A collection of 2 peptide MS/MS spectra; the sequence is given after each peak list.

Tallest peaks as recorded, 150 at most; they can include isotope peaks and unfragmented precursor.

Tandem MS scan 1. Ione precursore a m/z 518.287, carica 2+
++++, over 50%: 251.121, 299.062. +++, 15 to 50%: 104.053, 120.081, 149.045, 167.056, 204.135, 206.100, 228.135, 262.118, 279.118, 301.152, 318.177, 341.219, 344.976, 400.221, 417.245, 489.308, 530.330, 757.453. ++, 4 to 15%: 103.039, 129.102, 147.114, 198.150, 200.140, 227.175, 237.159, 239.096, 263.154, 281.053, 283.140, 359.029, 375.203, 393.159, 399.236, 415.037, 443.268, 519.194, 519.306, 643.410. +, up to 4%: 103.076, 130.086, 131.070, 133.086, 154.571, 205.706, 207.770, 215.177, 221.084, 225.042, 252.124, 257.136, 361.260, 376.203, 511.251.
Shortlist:
- MFNLIVNGK - very high
Annotated peaks:
* 251.12 = a2
* 417.25 = y4
* 104.05 = imm M
* 318.18 = y3
* 120.08 = imm F
* 757.45 = y7
* 530.33 = y5
* 228.14 = NL internal
* 204.14 = y2
* 262.12 = FN internal
* 341.22 = NLI internal
* 301.15 = y3-NH3
* 279.12 = b2
* 400.22 = y4-NH3
* 200.14 = NL-CO internal
* 375.20 = FNL internal
* 393.16 = b3
* 643.41 = y6
* 147.11 = y1
* 129.10 = y1-H2O
* 399.24 = y4-H2O
* 227.18 = LI internal
* 252.12 = a2 isotope
* 130.09 = y1-NH3
* 376.20 = FNL internal isotope

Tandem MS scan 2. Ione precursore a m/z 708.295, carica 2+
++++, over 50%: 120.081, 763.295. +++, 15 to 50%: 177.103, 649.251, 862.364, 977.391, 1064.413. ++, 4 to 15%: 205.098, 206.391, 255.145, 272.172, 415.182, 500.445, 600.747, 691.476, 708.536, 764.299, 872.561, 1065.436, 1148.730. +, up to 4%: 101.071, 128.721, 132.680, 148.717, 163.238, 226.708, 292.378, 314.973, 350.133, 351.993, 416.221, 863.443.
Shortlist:
- GFFSDVNGC[Carbamidomethyl]C[Carbamidomethyl]PR - very high
Annotated peaks:
* 120.08 = imm F
* 763.30 = y6
* 862.36 = y7
* 649.25 = y5
* 977.39 = y8
* 177.10 = a2
* 1064.41 = y9
* 272.17 = y2
* 205.10 = b2
* 764.30 = y6 isotope
* 415.18 = y3-NH3
* 255.15 = y2-NH3
* 350.13 = FSD internal

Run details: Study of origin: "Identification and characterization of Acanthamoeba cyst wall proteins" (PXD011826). The sample was prepared from Acanthamoeba castellanii str. Neff. Cysts bead-beaten, cyst walls purified on Percoll gradient and membrane filtration, reduced, alkylated, trypsin or chymotrypsin digestion; C18 nanoUPLC, 2-40% ACN gradient 40 or 90 min, Q Exactive or Q Exactive HF, data-dependent. The sample was digested using trypsin.